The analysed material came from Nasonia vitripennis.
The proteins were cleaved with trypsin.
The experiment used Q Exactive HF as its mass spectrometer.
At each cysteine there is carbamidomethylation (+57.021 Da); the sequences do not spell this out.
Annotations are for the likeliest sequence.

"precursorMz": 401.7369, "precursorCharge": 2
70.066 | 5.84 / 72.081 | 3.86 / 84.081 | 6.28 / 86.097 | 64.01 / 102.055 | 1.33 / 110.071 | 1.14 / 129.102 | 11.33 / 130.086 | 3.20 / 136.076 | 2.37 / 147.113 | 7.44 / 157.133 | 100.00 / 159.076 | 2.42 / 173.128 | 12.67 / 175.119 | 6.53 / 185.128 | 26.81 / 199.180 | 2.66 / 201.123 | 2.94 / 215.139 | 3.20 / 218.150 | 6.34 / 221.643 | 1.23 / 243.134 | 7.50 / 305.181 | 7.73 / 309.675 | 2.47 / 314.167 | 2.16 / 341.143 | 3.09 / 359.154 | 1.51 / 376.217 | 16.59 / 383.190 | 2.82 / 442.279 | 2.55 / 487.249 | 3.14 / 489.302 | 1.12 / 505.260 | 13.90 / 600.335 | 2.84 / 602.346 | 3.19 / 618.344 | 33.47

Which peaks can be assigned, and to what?
147.113 y1 +K, 218.150 y2 +A, 305.181 y3 +S, 376.217 y4 +A, 505.260 y5 +E, 618.344 y6 +L, 309.675 y6^2, 185.128 b2 +AI, 129.102 y1-H2O, 130.086 y1-NH3, 201.123 y2-NH3, 487.249 y5-H2O, 600.335 y6-H2O, 157.133 a2, 159.076 internal-AS, 215.139 internal-LE-CO, 243.134 internal-LE, 359.154 internal-EASA, 84.081 imm. K-NH3, 86.097 imm. L/I, 102.055 imm. E

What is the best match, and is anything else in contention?
AILEASAK (0.99)

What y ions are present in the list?
y1, y2, y3, y4, y5 and y6.